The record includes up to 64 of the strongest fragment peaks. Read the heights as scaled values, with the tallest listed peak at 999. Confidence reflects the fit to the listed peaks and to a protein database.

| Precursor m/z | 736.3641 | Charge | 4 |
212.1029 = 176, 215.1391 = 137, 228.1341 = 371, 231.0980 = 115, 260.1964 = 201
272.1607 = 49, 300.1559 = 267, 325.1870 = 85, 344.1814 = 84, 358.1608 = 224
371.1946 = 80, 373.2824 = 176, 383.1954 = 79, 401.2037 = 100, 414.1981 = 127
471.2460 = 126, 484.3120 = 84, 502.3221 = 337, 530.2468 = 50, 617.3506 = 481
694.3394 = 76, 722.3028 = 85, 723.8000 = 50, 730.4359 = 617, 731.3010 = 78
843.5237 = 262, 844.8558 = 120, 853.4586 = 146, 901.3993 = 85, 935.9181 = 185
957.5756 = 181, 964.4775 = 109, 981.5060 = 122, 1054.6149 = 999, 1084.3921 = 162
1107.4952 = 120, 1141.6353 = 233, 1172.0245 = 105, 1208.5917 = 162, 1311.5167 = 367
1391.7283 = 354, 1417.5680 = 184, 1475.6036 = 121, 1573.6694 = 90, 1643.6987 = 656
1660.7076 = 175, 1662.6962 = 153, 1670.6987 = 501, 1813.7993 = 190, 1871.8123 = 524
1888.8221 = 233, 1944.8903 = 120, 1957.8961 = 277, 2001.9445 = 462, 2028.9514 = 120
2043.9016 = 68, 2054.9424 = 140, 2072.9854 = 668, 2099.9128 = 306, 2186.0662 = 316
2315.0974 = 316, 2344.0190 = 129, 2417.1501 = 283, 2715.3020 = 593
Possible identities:
- NIGEITELAGC(cam)DYLTISPNLLDELLK + a calcium ion in place of two protons (+37.947 Da) (site open), high
Assigned peaks:
212.1029 = 176 <int. PN>, 215.1391 = 137 <int. IT>, 228.1341 = 371 <b2>, 231.0980 = 115 <int. TE>, 260.1964 = 201 <y2>
272.1607 = 49 <none>, 300.1559 = 267 <int. IGE>, 325.1870 = 85 <int. PNL>, 344.1814 = 84 <int. EIT>, 358.1608 = 224 <int. LDE>
371.1946 = 80 <int. ELAG>, 373.2824 = 176 <y3>, 383.1954 = 79 <none>, 401.2037 = 100 <int. GEIT>, 414.1981 = 127 <b4>
471.2460 = 126 <int. LLDE>, 484.3120 = 84 <y4-H2O>, 502.3221 = 337 <y4>, 530.2468 = 50 <none>, 617.3506 = 481 <y5>
694.3394 = 76 <none>, 722.3028 = 85 <none>, 723.8000 = 50 <none>, 730.4359 = 617 <y6>, 731.3010 = 78 <none>
843.5237 = 262 <y7>, 844.8558 = 120 <none>, 853.4586 = 146 <none>, 901.3993 = 85 <none>, 935.9181 = 185 <none>
957.5756 = 181 <none>, 964.4775 = 109 <none>, 981.5060 = 122 <none>, 1054.6149 = 999 <y9>, 1084.3921 = 162 <none>
1107.4952 = 120 <none>, 1141.6353 = 233 <y10>, 1172.0245 = 105 <none>, 1208.5917 = 162 <y21^2+>, 1311.5167 = 367 <b12>
1391.7283 = 354 <none>, 1417.5680 = 184 <none>, 1475.6036 = 121 <none>, 1573.6694 = 90 <none>, 1643.6987 = 656 <none>
1660.7076 = 175 <none>, 1662.6962 = 153 <none>, 1670.6987 = 501 <b15-H2O>, 1813.7993 = 190 <none>, 1871.8123 = 524 <b17-NH3>
1888.8221 = 233 <b17>, 1944.8903 = 120 <none>, 1957.8961 = 277 <none>, 2001.9445 = 462 <y17>, 2028.9514 = 120 <none>
2043.9016 = 68 <none>, 2054.9424 = 140 <none>, 2072.9854 = 668 <y18>, 2099.9128 = 306 <b19>, 2186.0662 = 316 <y19>
2315.0974 = 316 <y20>, 2344.0190 = 129 <none>, 2417.1501 = 283 <none>, 2715.3020 = 593 <y24>

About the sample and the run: Organism: Verticillium dahliae JR2. Sample details: strain: JR2; material: mycelium; medium: simulated xylem medium; time: 2 days; extract: GFP pull-down eluate. The peptides come from proteins digested with trypsin. Acquisition instrument: Q Exactive HF. Processing: isotope clusters collapsed and converted to charge 1; other peaks left as measured.